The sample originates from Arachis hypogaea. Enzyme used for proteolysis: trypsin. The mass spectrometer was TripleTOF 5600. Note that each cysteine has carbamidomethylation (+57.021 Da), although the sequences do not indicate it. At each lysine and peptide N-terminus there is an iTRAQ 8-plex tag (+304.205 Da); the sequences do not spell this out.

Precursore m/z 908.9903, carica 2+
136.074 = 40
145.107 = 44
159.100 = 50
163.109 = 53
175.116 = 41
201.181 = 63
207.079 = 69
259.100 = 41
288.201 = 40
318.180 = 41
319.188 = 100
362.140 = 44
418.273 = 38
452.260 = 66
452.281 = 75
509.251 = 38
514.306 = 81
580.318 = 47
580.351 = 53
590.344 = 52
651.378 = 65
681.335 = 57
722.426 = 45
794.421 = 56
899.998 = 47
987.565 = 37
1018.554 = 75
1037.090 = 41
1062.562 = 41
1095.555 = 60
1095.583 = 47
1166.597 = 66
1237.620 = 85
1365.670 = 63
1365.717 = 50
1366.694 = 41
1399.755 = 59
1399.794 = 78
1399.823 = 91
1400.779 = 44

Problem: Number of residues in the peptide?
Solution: The peptide is 15 residues long.

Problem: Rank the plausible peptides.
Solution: {"FQAASTILATGGYGR": "99%"}

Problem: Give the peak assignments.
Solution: 136.074 = immonium Y; 175.116 = y1; 452.281 = b1; 509.251 = y5; 651.378 = b3; 681.335 = y7; 722.426 = b4; 794.421 = y8; 899.998 = precursor-18^2; 1095.583 = y11; 1166.597 = y12; 1365.717 = y14

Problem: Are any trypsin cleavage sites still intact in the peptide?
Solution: There are none.

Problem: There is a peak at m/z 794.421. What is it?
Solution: The signal at m/z 794.421 is annotated y8: the last 8 residues (LATGGYGR), charge 1+.

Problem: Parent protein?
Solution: Succinate dehydrogenase [ubiquinone] flavoprotein subunit, mitochondrial (Ahy_Scaffold1g106774, A0A444WS55), residues 233 to 247; the same sequence is also encoded elsewhere (other genes: 1).

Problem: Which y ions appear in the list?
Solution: y1, y5, y7, y8, y11, y12 and y14.